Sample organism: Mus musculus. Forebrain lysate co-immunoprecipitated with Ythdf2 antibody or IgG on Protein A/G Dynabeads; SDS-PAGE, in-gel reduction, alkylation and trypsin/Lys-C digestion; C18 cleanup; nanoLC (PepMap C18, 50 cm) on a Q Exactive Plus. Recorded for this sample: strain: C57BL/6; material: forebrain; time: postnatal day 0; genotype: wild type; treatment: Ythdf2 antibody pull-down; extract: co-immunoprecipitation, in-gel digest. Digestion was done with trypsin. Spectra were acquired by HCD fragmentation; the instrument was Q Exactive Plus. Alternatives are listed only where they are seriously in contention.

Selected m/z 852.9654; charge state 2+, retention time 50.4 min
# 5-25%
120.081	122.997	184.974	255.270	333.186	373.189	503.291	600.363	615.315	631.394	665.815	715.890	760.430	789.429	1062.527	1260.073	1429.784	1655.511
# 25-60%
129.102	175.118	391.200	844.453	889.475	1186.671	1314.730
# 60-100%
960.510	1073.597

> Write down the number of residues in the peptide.
Residues: 15.

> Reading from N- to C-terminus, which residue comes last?
Residue: arginine (R).

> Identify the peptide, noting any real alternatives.
1) KFDQLLAEEKGISAR (99%)

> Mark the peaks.
120.081,Imm-F
175.118,y(1)
333.186,y(3)
373.189,b(3)-H2O
391.200,b(3)
503.291,y(5)
615.315,b(5)-NH3
631.394,y(6)
760.430,y(7)
844.453,parent-NH3++
889.475,y(8)
960.510,y(9)
1073.597,y(10)
1186.671,y(11)
1314.730,y(12)
1429.784,y(13)

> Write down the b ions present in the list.
b3.

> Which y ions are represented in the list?
y1, y3, y5, y6, y7, y8, y9, y10, y11, y12 and y13.